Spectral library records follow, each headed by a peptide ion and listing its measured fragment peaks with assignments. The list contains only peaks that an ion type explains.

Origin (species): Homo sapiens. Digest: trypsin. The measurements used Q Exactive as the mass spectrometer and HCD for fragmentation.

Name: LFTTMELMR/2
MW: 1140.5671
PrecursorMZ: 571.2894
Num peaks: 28
120.081 81 imm(F)
158.092 3 y1-NH3
175.108 4 internal TT-CO
175.119 18 y1
185.092 7 internal TT-H2O
203.102 3 internal TT
215.139 4 internal EL-CO
221.128 3 internal FT-CO
231.112 3 internal FT-H2O
233.165 73 a2
243.134 2 internal EL
249.123 5 internal FT
261.160 22 b2
289.133 4 y2-NH3
306.159 4 y2
344.198 3 b3-H2O
362.206 4 b3
419.243 12 y3
505.743 9 y8-H2O++
548.286 17 y4
562.286 2 parent-H2O++
679.326 26 y5
762.363 2 y6-H2O
780.373 34 y6
863.406 3 y7-H2O
881.421 100 y7
1010.479 6 y8-H2O
1028.487 16 y8
Certainty: 0.99